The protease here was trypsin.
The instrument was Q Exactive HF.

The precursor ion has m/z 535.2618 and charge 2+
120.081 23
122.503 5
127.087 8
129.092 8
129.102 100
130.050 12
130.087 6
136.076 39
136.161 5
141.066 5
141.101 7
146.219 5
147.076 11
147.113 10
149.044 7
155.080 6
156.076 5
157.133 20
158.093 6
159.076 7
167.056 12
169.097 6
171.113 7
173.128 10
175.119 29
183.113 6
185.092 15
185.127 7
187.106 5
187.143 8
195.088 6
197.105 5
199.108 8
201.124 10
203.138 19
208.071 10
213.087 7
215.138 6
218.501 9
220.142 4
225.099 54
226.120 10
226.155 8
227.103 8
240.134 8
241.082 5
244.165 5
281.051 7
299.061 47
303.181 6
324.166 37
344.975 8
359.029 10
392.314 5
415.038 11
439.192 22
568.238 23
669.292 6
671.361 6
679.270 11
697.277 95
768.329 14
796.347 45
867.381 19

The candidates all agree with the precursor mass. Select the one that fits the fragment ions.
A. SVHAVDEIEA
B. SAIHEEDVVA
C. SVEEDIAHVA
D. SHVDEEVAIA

Choice D (SHVDEEVAIA).

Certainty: 99%
Annotated peaks: 203.138: y2, 225.099: b2, 324.166: b3, 439.192: b4, 568.238: b5, 697.277: b6, 796.347: b7, 867.381: b8, 185.127: y2-H2O, 679.270: b6-H2O, 197.105: a2